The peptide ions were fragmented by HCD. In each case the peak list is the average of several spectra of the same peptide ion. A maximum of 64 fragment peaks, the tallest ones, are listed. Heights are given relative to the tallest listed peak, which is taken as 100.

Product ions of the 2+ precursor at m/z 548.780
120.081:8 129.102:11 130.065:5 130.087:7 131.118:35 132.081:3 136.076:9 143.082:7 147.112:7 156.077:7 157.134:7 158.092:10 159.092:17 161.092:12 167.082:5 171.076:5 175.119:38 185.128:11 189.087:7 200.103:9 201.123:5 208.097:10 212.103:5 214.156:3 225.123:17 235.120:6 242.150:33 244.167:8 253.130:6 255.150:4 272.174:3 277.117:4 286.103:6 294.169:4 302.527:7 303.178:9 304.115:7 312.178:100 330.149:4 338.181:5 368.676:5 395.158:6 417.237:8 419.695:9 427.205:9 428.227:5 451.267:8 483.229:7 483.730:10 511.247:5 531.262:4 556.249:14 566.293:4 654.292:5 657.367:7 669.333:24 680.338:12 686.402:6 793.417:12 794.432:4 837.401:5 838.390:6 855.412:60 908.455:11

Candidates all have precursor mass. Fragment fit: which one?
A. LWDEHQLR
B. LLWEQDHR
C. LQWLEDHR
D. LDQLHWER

C fits best. Ion matches (b and y): 1 for A, 3 for B, 8 for C and 2 for D.

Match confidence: 99%
Fragment assignments: 158.09 [y1-NH3], 159.09 [imm. W], 175.12 [y1], 214.16 [a2], 225.12 [b2-NH3], 242.15 [b2], 294.17 [y2-H2O], 312.18 [y2], 419.70 [y6-NH3++], 427.21 [y3], 428.23 [b3], 483.23 [y7-H2O++], 483.73 [y7-NH3++], 556.25 [y4], 669.33 [y5], 837.40 [y6-H2O], 838.39 [y6-NH3], 855.41 [y6]